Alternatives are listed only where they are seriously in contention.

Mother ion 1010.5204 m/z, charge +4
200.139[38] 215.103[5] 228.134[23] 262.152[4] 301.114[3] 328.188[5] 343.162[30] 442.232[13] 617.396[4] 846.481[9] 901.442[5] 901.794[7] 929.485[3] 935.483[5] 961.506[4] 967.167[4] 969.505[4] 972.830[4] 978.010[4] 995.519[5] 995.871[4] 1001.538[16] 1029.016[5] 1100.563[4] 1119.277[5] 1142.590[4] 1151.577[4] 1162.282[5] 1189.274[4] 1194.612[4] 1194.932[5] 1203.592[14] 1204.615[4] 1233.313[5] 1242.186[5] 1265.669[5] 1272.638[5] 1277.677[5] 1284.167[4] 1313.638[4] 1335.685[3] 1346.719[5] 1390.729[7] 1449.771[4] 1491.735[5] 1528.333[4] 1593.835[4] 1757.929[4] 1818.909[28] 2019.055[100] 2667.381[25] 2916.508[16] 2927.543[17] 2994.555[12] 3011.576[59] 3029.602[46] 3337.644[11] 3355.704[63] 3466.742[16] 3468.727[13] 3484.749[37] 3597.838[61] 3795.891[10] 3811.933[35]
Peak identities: 617.396 y5 | 846.481 y7 | 961.506 y8 | 1346.719 y12 | 1818.909 y16 | 1029.016 y18++ | 2667.381 y24 | 1390.729 y25++ | 2927.543 y26 | 1528.333 y27++ | 3355.704 y30 | 3484.749 y31 | 3597.838 y32 | 3811.933 y34 | 228.134 b2 | 343.162 b3 | 442.232 b4 | 935.483 b17++ | 1272.638 y11-NH3 | 901.442 y16-NH3++ | 3337.644 y30-H2O | 3466.742 y31-H2O | 200.139 a2 | 215.103 int(DV) | 301.114 int(EGN) | 328.188 int(IDV)
Rank 1: NIDVLEGNEQFINAAKIITHPNFNGNTLDNDIMLIK
Certainty: 90%
Next best: none in contention
PTMs: none
Precursor mass error: +0.1 ppm
Cleavages seen: 16 of 35
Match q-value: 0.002
Protein: Trypsin (P00761)
Stretches of unproven order: N1-I2, G7-E9, N13-I17, T19-H20, P21-N24, G25-L28, N30-D31, I32-K36

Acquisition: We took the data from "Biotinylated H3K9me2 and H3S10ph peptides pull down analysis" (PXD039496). The biological material was derived from Mus musculus. Mouse spermatogonial stem cells were differentiated in vitro for 48 h by co-culture with testicular somatic cells, and lysates were used for pull-down with biotinylated histone H3 peptides. Unmodified H3, H3K9me2 and H3S10ph peptide baits (three replicates each) were compared to identify modification-specific binding proteins. Experimental condition: strain: EGFP-SSC cell line; material: spermatogonial stem cell lysate; treatment: H3S10ph peptide bait; time: 48 h differentiation co-culture; extract: biotin-streptavidin peptide pull-down, on-bead digest. Digestion: trypsin. Note that the instrument was Orbitrap Fusion Lumos. Fragment m/z values are singly charged equivalents where a charge could be assigned, and as recorded otherwise.